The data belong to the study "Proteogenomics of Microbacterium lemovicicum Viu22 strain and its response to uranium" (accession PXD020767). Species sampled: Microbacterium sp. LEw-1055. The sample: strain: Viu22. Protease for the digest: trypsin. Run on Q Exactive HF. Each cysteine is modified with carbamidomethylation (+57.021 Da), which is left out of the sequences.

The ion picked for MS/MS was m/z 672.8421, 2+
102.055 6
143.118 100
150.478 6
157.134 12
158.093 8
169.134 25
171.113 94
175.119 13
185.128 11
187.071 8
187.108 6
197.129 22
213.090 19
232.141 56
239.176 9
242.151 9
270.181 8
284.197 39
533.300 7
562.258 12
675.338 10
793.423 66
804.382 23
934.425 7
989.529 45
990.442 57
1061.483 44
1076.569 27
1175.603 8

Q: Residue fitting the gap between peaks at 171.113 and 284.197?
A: The gap is 113.084, which matches leucine or isoleucine (L/I), residue mass 113.084.

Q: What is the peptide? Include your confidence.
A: GLLAGEELNTDGR
ID confidence: 0.99

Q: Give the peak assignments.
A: 102.055 -> imm(E) | 143.118 -> a(2) | 157.134 -> internal-LA-CO | 158.093 -> y(1)-NH3 | 171.113 -> b(2) | 175.119 -> y(1) | 185.128 -> internal-LA | 187.071 -> internal-GE | 232.141 -> y(2) | 242.151 -> internal-LAG | 284.197 -> b(3) | 562.258 -> y(5) | 675.338 -> y(6) | 804.382 -> y(7) | 990.442 -> y(9) | 1061.483 -> y(10)
Likely interfering peptide: AVVSPVPYSTVAR, charge 2, m/z 673.38; its peaks: 270.181 -> b(3) | 533.300 -> y(5) | 793.423 -> y(7) | 1076.569 -> y(10)